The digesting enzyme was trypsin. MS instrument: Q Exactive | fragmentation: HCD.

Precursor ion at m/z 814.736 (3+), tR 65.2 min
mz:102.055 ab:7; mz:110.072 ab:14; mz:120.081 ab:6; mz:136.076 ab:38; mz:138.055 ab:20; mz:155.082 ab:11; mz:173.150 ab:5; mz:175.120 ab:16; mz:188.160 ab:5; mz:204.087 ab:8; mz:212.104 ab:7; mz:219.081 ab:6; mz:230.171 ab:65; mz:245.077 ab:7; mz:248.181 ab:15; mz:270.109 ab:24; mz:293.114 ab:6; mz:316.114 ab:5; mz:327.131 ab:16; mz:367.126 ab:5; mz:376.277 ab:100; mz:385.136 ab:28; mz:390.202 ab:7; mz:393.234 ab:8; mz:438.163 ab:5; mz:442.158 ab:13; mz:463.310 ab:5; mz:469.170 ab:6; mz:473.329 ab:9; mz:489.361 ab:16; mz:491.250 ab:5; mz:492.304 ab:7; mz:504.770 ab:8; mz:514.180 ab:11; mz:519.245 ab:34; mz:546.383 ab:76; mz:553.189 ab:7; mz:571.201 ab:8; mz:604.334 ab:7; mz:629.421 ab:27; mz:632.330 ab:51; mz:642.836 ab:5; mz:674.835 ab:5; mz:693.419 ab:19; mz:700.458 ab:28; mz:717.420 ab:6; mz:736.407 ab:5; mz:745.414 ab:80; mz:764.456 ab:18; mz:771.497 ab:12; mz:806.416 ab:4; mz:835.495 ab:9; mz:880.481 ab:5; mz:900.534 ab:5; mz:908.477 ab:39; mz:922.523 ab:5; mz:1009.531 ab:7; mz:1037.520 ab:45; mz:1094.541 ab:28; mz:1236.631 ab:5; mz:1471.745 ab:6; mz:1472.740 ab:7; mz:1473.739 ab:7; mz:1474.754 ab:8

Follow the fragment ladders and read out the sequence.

Precursor neutral mass is 2441.186 Da (m/z 814.736, charge state 3+).

Reading from the C-terminal end, the y series starts at water plus a proton (19.018):
y1 376.277: +357.259 = K(+229.16)
y2 489.361: +113.084 = L/I
y3 546.383: +57.022 = G
y4 693.419: +147.036 = M(+15.99)
y5 764.456: +71.037 = A
y6 835.495: +71.039 = A
From the final y ion to the full peptide (MH+): 1606.70 = residues not identified by this step

For the b series, read from the N-terminus and start from a proton (1.007):
b1 390.202: +389.195 = C(+57.02) with the terminal +229.16
b2 519.245: +129.043 = E
b3 632.330: +113.085 = L/I
b4 745.414: +113.084 = L/I
b5 908.477: +163.063 = Y
b6 1037.520: +129.043 = E
b7 1094.541: +57.021 = G

The complement of y 835.495 lies 513.16 from b 1094.541: residues not identified by this step

Together the steps give [TMT6plex]-C[Carbamidomethyl]ELLYEG[513.16 Da]AAM[Oxidation]GLK[TMT6plex], with each open stretch written as its mass. Each L may be isoleucine.

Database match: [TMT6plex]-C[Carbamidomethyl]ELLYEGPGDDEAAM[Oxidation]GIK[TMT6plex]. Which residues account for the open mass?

PGDDE accounts for the 513.16 gap (calc. 513.171).
Calculated mass 2441.186 Da; observed 2441.186 Da.

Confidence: 99%
Peaks accounted for:
- y1, 376.277
- y2, 489.361
- y3, 546.383
- y4, 693.419
- y5, 764.456
- y6, 835.495
- y11²⁺, 674.835
- b1, 390.202
- b2, 519.245
- b3, 632.330
- b4, 745.414
- b5, 908.477
- b6, 1037.520
- b7, 1094.541
- y4-CH4SO, 629.421
- y5-CH4SO, 700.458
- y6-CH4SO, 771.497
- y7-CH4SO, 900.534
- y11-CH4SO²⁺, 642.836
- a2, 491.250
- a3, 604.334
- a4, 717.420
- a5, 880.481
- a6, 1009.531
- internal GP, 155.082
- internal GPG, 212.104
- internal AM[Oxidation], 219.081
- internal DE, 245.077
- internal PGD, 270.109
- internal YE, 293.114
- internal DEA, 316.114
- internal GPGD, 327.131
- internal PGDD, 385.136
- internal PGDDE, 514.180
- imm(E), 102.055
- imm(Y), 136.076
- intact tag, 230.171